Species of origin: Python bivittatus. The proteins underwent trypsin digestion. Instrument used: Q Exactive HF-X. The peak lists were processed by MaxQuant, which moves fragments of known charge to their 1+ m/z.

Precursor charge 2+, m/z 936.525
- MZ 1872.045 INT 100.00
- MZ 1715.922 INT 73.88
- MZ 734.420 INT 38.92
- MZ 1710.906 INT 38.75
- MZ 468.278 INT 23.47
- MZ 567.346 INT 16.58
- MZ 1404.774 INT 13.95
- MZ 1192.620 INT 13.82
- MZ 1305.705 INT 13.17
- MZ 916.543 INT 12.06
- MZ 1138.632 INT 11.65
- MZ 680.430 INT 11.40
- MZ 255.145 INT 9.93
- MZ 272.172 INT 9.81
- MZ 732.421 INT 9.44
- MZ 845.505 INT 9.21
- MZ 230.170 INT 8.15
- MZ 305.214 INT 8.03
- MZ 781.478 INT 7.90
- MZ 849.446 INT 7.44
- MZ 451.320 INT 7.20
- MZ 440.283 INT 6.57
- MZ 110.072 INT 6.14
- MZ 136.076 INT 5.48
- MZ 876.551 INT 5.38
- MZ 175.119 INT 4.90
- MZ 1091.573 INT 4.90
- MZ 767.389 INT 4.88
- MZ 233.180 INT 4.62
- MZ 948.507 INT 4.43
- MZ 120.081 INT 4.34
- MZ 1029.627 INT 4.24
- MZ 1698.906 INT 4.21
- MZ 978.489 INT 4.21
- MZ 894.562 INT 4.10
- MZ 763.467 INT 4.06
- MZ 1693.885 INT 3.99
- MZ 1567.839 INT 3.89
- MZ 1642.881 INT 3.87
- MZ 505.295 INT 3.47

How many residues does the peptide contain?
The peptide is 13 residues long.

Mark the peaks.
175.12 = y(1) +R; 272.17 = y(2) +P; 734.42 = y(6); 849.45 = y(7) +D; 978.49 = y(8) +E; 1091.57 = y(9) +I; 1192.62 = y(10) +T; 1305.71 = y(11) +I; 1404.77 = y(12) +V; 468.28 = b(1) +(+304.21)-Y; 567.35 = b(2) +V; 680.43 = b(3) +I; 781.48 = b(4) +T; 894.56 = b(5) +I; 1138.63 = b(7) +ED; 255.15 = y(2)-NH3; 763.47 = b(4)-H2O; 876.55 = b(5)-H2O; 440.28 = a(1); 1872.05 = p; 136.08 = imm Y; 305.21 = intact tag

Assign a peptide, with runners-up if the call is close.
(+304.21)-YVITIEDLYSVPR - 99%